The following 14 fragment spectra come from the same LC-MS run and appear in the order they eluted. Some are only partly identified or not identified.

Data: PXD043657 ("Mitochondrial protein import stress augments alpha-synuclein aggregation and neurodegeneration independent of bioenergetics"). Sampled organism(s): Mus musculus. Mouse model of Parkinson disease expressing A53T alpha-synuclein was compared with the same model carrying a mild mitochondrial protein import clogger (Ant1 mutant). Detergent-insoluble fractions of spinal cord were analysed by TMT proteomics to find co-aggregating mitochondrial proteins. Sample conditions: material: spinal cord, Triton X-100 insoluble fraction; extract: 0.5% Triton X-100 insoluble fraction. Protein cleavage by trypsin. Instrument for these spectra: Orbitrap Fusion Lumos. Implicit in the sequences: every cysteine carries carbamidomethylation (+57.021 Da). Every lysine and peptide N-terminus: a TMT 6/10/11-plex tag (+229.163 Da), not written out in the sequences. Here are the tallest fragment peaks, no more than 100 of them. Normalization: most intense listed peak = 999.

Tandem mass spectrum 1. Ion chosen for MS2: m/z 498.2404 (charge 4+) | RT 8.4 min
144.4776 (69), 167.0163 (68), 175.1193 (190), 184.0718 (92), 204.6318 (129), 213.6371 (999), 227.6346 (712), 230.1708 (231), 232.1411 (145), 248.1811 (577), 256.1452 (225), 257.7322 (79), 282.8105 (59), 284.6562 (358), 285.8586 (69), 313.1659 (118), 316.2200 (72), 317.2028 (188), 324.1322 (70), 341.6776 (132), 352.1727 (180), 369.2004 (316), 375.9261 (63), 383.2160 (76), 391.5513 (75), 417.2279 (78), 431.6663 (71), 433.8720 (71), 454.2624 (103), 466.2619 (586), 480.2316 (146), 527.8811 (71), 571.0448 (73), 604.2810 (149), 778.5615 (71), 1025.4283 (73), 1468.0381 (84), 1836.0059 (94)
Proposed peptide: no peptide assigned

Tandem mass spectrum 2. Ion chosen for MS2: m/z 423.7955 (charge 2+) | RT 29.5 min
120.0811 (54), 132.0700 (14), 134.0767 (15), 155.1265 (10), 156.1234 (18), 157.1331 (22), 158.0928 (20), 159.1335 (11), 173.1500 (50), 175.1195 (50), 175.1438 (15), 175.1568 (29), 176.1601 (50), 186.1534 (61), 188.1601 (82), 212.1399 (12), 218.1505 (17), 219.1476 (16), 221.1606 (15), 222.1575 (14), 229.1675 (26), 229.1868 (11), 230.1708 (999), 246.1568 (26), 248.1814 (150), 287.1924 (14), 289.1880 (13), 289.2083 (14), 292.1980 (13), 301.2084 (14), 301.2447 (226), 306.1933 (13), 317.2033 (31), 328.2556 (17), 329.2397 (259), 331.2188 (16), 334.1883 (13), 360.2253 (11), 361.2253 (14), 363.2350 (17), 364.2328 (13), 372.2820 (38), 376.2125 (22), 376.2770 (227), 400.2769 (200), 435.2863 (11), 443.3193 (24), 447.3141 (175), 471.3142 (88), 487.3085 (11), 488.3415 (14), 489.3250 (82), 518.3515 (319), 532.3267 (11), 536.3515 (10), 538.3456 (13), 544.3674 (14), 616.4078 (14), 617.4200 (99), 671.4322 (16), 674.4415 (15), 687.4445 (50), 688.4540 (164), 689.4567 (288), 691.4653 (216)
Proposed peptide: not identified

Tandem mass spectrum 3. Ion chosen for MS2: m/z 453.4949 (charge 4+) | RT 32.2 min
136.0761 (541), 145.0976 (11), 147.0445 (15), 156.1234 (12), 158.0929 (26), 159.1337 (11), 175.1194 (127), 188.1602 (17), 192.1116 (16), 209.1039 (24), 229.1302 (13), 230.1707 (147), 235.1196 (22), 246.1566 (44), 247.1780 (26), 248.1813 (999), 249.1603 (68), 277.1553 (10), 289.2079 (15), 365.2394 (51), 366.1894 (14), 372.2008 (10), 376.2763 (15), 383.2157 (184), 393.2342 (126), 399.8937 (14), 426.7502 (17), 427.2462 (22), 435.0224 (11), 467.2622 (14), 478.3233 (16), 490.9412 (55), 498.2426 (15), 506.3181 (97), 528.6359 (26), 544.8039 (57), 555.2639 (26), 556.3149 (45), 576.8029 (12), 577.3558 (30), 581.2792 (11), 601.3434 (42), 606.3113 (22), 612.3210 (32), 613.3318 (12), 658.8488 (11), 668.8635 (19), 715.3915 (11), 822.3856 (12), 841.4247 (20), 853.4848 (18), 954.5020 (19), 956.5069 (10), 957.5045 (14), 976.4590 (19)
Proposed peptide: no peptide assigned

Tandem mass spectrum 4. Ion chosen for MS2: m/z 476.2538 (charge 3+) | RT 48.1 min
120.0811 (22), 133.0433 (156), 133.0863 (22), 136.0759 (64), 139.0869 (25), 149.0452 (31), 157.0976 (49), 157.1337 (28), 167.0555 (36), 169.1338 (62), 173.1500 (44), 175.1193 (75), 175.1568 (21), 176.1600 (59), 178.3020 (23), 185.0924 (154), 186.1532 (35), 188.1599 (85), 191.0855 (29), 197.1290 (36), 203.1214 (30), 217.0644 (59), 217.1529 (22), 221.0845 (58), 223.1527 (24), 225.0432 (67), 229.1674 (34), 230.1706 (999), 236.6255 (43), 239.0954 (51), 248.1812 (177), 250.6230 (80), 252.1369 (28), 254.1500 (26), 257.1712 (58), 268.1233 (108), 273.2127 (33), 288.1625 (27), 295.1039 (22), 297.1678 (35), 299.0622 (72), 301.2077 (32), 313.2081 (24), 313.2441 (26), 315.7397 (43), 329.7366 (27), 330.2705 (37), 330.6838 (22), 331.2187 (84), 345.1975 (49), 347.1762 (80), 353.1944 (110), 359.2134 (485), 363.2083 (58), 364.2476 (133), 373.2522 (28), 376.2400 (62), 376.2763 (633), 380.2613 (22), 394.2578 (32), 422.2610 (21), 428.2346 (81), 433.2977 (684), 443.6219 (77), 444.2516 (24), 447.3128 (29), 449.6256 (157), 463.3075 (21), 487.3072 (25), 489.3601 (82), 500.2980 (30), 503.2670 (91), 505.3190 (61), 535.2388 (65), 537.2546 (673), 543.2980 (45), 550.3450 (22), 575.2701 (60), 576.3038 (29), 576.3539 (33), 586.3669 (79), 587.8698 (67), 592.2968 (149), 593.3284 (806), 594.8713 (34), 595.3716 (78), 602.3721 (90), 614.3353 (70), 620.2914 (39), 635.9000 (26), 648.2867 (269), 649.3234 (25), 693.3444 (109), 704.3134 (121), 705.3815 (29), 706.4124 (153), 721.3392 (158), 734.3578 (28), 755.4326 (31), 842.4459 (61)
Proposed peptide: no peptide assigned

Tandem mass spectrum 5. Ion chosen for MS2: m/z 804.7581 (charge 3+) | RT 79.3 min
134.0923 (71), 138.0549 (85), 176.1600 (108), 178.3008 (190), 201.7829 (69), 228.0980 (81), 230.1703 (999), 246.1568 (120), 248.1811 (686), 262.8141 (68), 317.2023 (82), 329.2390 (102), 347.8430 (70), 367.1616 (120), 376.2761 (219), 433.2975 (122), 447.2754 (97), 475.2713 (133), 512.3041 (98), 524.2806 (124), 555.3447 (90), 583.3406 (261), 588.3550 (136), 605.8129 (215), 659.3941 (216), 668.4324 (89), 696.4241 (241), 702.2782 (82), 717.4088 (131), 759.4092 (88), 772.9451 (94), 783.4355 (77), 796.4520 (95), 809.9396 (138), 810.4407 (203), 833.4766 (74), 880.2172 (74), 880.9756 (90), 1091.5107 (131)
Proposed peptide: no confident match

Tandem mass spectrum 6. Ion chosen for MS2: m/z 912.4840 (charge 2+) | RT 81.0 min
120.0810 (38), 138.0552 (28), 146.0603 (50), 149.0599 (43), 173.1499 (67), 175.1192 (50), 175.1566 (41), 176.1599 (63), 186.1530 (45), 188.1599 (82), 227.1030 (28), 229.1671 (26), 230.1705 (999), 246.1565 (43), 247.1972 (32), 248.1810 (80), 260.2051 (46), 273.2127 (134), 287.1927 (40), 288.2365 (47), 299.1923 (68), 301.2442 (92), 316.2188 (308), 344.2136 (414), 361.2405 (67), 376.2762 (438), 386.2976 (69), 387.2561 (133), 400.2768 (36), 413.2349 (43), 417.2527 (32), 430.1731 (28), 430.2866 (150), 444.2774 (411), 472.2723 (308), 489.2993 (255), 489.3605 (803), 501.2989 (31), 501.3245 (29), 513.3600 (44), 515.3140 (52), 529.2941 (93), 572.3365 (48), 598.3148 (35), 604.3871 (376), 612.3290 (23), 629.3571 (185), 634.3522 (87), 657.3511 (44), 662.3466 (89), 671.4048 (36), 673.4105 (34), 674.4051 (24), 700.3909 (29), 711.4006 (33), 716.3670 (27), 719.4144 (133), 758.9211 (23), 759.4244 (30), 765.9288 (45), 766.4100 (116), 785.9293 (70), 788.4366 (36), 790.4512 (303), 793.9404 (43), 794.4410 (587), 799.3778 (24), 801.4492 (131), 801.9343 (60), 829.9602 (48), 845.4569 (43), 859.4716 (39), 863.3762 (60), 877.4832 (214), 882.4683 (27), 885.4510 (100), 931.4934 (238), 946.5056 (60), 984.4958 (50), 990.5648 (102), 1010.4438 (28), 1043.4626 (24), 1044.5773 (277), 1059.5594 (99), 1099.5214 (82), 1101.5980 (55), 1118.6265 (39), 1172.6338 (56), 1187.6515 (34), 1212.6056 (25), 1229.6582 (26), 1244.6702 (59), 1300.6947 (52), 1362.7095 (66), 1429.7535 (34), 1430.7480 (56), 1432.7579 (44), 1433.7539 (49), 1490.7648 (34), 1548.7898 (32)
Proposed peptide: not identified

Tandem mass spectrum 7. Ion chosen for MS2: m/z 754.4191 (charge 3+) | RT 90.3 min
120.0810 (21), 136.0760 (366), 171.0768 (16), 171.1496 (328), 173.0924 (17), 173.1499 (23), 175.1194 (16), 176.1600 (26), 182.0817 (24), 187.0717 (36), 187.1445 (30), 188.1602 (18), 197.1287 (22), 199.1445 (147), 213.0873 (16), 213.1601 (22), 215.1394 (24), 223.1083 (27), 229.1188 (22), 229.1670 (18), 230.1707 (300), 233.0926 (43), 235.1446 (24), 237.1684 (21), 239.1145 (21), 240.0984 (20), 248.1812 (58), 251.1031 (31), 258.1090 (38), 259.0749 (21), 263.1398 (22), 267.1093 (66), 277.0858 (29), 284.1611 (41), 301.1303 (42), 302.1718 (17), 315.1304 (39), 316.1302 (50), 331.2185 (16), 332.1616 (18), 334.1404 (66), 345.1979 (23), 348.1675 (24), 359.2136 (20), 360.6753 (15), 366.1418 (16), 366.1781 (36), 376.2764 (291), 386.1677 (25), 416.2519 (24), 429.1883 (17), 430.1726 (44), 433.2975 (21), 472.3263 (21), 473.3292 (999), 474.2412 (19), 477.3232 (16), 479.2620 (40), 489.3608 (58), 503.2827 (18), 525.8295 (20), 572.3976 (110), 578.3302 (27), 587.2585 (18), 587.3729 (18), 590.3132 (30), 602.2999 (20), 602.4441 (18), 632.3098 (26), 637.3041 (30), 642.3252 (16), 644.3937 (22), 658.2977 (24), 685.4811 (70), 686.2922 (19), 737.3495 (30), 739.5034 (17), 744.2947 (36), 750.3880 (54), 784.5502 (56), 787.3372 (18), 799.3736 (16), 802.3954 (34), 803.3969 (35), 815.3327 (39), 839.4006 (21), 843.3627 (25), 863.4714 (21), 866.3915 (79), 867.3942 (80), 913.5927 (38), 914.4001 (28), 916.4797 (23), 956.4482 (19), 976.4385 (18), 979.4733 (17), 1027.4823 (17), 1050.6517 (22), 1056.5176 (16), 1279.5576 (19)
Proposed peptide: unknown

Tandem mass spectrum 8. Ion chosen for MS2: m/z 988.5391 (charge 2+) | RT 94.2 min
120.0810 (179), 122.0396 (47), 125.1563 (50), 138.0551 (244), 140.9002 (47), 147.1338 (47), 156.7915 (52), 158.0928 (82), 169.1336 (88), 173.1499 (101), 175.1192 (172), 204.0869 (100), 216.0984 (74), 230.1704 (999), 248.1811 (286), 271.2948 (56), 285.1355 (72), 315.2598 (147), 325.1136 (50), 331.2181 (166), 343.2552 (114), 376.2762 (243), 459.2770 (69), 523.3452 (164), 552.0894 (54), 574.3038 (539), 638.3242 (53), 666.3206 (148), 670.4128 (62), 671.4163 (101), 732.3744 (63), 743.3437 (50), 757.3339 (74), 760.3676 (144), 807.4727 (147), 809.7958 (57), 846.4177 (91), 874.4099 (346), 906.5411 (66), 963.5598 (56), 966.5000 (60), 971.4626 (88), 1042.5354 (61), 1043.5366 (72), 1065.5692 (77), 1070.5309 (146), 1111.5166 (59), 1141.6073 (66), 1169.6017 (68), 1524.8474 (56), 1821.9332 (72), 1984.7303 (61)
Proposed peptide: not identified

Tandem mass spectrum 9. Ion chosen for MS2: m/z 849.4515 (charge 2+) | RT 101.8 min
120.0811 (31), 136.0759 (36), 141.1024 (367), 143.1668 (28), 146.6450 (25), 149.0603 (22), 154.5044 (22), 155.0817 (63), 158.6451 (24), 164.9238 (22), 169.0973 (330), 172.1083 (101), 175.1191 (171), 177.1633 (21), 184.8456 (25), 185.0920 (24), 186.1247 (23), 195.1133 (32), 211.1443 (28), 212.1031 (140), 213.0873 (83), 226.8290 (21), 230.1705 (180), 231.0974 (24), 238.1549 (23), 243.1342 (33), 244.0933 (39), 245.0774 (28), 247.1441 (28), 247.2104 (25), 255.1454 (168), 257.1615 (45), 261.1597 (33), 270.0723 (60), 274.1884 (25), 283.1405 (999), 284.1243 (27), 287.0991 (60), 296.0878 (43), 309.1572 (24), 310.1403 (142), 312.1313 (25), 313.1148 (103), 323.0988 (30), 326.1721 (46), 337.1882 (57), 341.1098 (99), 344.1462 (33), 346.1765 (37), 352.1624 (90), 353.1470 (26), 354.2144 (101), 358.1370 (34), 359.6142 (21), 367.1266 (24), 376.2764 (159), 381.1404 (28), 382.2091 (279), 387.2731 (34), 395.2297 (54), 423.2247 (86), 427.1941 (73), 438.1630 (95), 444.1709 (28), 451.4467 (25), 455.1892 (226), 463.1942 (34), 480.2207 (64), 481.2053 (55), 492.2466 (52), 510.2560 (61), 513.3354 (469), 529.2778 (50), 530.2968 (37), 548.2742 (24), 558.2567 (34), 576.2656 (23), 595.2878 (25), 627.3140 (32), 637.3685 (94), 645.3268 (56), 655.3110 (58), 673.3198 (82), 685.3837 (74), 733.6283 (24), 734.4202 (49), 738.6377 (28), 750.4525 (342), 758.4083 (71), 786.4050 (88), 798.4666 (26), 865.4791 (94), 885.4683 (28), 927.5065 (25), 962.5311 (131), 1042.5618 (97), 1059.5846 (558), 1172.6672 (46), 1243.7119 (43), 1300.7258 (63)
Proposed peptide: no reliable match

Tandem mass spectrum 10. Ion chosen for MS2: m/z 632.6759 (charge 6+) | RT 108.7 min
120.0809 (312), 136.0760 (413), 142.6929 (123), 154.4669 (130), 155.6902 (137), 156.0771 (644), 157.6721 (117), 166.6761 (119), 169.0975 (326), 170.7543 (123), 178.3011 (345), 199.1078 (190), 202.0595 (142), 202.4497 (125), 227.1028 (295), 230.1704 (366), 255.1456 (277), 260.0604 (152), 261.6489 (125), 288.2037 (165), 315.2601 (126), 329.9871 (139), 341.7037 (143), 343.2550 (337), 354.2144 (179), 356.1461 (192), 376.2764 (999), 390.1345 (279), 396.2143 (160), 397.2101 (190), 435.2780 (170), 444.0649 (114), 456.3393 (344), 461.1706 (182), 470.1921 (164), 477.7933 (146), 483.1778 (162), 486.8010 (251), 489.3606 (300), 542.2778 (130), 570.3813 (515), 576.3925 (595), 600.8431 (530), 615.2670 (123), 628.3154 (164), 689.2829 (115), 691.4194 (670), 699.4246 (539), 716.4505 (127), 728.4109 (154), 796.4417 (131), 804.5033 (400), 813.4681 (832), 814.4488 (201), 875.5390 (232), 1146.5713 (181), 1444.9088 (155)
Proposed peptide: no reliable match

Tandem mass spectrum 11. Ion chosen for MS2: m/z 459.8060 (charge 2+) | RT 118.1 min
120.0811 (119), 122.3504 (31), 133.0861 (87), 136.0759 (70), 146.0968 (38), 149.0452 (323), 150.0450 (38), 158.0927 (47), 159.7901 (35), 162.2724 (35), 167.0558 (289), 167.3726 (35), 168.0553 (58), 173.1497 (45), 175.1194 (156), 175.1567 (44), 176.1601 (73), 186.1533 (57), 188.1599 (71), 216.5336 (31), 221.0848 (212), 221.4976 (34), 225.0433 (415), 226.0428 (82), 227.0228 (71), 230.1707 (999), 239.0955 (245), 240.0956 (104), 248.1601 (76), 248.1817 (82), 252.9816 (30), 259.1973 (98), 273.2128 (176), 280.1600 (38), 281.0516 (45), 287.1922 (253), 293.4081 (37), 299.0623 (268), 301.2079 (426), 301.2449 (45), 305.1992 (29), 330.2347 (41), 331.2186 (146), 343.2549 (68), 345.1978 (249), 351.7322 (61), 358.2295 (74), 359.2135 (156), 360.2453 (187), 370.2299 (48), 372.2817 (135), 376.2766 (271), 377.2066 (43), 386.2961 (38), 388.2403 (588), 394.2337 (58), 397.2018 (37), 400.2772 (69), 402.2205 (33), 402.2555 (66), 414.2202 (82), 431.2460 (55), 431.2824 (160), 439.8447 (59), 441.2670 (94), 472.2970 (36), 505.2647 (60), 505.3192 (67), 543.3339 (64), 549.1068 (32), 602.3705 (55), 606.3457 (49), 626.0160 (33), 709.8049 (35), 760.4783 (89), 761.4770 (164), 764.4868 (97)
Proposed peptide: no peptide assigned

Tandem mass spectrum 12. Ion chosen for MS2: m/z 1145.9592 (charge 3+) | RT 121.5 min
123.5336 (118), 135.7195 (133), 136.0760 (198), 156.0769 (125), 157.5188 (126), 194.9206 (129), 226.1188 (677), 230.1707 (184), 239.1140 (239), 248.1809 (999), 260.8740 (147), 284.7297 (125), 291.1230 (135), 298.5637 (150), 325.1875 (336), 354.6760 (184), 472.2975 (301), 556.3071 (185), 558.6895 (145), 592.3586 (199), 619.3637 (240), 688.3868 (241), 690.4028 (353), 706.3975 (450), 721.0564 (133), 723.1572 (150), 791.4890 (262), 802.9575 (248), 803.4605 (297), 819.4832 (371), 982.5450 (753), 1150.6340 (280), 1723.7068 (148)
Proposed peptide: unassigned

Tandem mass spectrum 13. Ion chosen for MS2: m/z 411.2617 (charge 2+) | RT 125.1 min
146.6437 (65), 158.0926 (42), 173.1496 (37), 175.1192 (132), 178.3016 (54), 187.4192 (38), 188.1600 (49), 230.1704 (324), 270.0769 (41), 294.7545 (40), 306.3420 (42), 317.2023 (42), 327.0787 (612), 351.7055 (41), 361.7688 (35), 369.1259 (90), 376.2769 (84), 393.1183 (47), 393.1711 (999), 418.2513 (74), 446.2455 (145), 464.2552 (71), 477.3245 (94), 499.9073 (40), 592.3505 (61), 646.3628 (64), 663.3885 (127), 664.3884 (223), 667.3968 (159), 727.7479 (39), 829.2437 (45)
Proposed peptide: none found

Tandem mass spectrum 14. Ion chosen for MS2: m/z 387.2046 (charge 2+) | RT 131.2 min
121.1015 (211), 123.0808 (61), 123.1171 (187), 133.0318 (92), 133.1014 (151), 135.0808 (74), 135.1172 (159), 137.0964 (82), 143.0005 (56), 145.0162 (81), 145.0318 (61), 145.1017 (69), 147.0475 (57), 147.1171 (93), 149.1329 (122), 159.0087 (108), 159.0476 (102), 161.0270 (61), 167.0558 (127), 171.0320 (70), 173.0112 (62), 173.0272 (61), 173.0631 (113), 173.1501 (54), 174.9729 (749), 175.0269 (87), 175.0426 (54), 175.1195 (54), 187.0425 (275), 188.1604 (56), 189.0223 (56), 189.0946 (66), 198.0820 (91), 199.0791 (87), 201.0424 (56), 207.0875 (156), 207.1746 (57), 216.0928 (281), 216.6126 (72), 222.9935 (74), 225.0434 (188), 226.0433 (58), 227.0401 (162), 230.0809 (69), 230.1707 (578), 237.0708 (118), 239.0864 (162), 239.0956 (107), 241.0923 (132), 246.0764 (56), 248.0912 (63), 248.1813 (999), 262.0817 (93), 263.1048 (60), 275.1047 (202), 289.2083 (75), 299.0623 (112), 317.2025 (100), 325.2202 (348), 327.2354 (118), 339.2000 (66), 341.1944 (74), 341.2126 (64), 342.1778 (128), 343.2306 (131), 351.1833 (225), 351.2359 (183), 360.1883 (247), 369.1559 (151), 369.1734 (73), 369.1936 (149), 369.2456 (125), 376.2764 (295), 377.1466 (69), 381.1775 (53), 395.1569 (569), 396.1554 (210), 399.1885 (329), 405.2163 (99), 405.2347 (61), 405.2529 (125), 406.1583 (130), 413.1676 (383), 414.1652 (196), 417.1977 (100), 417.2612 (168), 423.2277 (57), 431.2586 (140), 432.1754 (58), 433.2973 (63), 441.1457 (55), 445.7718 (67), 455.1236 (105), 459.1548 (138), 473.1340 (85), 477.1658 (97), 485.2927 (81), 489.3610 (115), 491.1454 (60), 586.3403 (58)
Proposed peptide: none found